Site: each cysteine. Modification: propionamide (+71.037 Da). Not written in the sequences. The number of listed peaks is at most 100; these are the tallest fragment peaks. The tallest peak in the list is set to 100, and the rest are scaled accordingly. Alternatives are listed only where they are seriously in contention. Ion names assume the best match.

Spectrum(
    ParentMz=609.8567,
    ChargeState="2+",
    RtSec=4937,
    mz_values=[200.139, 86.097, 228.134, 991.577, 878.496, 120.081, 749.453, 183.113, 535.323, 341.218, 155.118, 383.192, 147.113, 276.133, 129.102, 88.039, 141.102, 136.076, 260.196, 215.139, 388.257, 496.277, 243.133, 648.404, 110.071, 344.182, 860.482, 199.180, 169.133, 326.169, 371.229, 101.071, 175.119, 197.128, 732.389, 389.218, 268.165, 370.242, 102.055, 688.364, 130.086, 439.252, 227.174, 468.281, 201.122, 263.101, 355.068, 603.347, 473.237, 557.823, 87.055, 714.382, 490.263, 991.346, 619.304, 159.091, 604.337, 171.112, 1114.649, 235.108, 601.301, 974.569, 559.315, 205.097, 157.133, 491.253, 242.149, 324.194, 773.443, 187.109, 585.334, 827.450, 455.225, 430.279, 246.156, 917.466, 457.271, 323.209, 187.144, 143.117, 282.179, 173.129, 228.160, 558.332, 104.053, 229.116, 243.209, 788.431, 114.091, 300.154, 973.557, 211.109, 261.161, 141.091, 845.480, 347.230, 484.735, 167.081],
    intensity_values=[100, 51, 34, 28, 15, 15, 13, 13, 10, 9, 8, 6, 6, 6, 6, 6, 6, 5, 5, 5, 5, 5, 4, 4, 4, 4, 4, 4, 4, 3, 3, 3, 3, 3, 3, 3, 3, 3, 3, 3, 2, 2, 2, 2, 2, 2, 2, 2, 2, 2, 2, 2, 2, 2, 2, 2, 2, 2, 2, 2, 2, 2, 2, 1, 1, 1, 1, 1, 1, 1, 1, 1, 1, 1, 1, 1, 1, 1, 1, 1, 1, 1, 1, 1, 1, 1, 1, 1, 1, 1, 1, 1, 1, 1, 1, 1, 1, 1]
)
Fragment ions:
147.113 → y1 +K
260.196 → y2 +I
388.257 → y3 +Q
535.323 → y4 +F
648.404 → y5 +L
749.453 → y6 +T
878.496 → y7 +E
991.577 → y8 +L
228.134 → b2 +NI
341.218 → b3 +L
129.102 → y1-H2O
130.086 → y1-NH3
370.242 → y3-H2O
371.229 → y3-NH3
860.482 → y7-H2O
211.109 → b2-NH3
323.209 → b3-H2O
324.194 → b3-NH3
87.055 → a1
200.139 → a2
187.144 → internal TL-CO
197.128 → internal TL-H2O
199.180 → internal IL-CO
215.139 → internal TL
227.174 → internal IL
242.149 → internal QI
243.133 → internal LE
261.161 → internal LF
276.133 → internal FQ
326.169 → internal LET-H2O
344.182 → internal LET
389.218 → internal LFQ
490.263 → internal TLFQ
86.097 → imm(L/I)
101.071 → imm(Q)
102.055 → imm(E)
120.081 → imm(F)
Candidate: NILETLFQIK (prob. 99%)
Modifications: none
Theoretical neutral mass: 1217.7020 Da
Precursor mass error: -2.6 ppm
Cleavages seen: 8 of 9
From protein: Small ribosomal subunit protein mS35 (MRPS35, Q2YDF6)
Organism: Bos taurus
Neutral mass: 1217.699 Da

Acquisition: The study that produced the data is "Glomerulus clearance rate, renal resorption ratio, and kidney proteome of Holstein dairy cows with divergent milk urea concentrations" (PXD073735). The biological material was derived from Bos taurus. Recorded for this sample: strain: German Holstein; material: kidney cortex and medulla; medium: total mixed ration, 15% crude protein. Protease for the digest: trypsin. What were the spectra measured on? Q Exactive HF.